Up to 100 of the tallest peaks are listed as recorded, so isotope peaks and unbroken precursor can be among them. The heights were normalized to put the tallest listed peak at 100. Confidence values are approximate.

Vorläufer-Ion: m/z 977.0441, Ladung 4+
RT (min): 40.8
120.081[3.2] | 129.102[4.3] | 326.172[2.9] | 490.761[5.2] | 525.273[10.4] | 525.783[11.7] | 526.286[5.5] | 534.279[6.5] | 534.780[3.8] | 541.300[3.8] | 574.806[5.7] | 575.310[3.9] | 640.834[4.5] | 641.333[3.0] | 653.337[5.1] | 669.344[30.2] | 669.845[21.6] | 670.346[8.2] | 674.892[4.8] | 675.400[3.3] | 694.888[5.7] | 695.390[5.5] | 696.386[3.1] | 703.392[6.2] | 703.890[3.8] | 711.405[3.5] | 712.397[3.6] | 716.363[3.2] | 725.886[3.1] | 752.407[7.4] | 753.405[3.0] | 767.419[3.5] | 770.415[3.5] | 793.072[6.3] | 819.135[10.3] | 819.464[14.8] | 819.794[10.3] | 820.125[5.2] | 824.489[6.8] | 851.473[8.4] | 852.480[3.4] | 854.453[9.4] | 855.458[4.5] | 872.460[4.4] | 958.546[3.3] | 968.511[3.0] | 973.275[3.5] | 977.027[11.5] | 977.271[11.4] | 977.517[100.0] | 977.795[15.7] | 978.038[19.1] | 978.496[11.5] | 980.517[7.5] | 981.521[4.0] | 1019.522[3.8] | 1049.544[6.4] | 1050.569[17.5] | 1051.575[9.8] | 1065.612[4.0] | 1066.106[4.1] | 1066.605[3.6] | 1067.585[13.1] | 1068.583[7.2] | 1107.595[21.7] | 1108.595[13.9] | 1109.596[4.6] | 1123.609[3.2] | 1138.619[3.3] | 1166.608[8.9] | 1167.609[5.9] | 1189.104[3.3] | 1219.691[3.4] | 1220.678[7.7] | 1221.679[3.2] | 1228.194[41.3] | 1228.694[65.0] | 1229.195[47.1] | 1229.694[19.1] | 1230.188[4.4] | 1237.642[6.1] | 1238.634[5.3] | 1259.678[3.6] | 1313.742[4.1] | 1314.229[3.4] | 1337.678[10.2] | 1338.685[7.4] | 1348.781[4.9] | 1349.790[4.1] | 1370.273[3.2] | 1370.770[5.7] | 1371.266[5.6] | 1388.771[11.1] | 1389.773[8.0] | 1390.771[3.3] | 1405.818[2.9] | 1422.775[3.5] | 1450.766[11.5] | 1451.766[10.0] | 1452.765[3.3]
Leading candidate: AGVRPGDVVESVNGIPLDSKGLIKDPALGPVSANFLFR [90%]
Modified residues: none
Chemical formula: C176H286N48O52
Intensity explained: 65%
Protein: Trypsin-like protein serine protease typically periplasmic contain C-terminal PDZ domain-like protein (Amuc_0670, B2UPX2)
Residues: 302-339
Taxon: Akkermansia muciniphila
Order taken from the database: A1-D7, P16-D18, S19-D25, P26-A27, P30-V31, A33-R38
Labelled peaks:
1228.694 → y23^2 M+1
1229.195 → y23^2 M+2
1228.194 → y23^2
669.344 → b14^2
1107.595 → y10
669.845 → b14^2 M+1
1229.694 → y23^2 M+3
1050.569 → y9
819.464 → y23^3 M+1
1108.595 → y10 M+1
1450.766 → b15
1388.771 → y13
525.273 → b11-H2O^2
819.135 → y23^3
819.794 → y23^3 M+2
1337.678 → b14
1451.766 → b15 M+1
1051.575 → y9 M+1
854.453 → y7
1166.608 → b12
851.473 → b9
670.346 → b14^2 M+2
1389.773 → y13 M+1
1220.678 → y11
980.517 → b10
752.407 → b8
1338.685 → b14 M+1
534.279 → b11^2
1049.544 → b11-H2O
1167.609 → b12 M+1
1370.770 → y26^2 M+1
574.806 → b12-H2O^2
694.888 → y13^2
1371.266 → y26^2 M+2
695.390 → y13^2 M+1
820.125 → y23^3 M+3
490.761 → b10^2
653.337 → b7
1109.596 → y10 M+2
855.458 → y7 M+1
640.834 → b13^2
1066.106 → y20^2 M+1
981.521 → b10 M+1
1065.612 → y20^2
575.310 → b12-H2O^2 M+1
541.300 → int PLDSK
534.780 → b11^2 M+1
1066.605 → y20^2 M+2
767.419 → y6
1422.775 → a15
852.480 → b9 M+1
1138.619 → a12
1452.765 → b15 M+2
1390.771 → y13 M+2
1221.679 → y11 M+1
120.081 → imm F
1370.273 → y26^2
725.886 → b15^2
641.333 → b13^2 M+1
753.405 → b8 M+1
326.172 → int PLD

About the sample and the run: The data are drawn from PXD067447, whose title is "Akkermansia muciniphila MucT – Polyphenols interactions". Taxonomy: Akkermansia muciniphila ATCC BAA-835. Sample conditions: strain: MucT (ATCC BAA-835); material: cells; medium: basal medium; treatment: vehicle control; time: 21 h. Digestion of the proteins employed trypsin. Precursors were fragmented using HCD; instrument: Orbitrap Exploris 480.